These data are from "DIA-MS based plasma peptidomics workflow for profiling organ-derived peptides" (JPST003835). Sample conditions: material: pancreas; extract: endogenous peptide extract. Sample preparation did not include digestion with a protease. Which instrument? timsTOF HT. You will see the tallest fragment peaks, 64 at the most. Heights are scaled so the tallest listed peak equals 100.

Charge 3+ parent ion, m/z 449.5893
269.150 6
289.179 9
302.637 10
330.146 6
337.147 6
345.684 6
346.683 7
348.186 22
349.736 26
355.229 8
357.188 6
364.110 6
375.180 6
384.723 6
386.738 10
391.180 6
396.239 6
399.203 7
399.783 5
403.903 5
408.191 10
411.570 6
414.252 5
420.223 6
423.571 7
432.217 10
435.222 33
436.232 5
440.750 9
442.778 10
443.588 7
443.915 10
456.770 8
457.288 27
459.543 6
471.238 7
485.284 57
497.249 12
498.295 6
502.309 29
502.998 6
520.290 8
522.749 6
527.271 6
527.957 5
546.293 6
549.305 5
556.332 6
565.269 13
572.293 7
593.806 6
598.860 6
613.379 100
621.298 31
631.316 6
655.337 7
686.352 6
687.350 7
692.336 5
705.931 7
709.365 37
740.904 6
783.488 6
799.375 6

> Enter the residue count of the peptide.
The peptide is 12 residues long.

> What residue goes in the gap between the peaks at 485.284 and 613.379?
The gap amounts to 128.095; the matching residue is lysine (K) at residue mass 128.095.

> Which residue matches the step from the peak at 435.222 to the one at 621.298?
Spacing 186.076 -> tryptophan (W), residue mass 186.079.

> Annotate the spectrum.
[(613.379, "b6"), (485.284, "b5"), (435.222, "y4"), (621.298, "y5"), (457.288, "a5"), (348.186, "y3"), (302.637, "y5-17^2+"), (443.915, "precursor-17^3+"), (456.770, "b8^2+"), (443.588, "precursor-18^3+"), (396.239, "b4-18"), (598.860, "b11-18^2+"), (414.252, "b4")]

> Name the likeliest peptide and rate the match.
LRGSAKIWSKSN - 99%

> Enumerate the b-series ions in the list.
b4, b5, b6 and b8.

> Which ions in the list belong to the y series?
y3, y4 and y5.

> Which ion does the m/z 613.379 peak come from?
The peak at m/z 613.379 is the ion b6, which here means the first 6 residues (LRGSAK), charge 1+.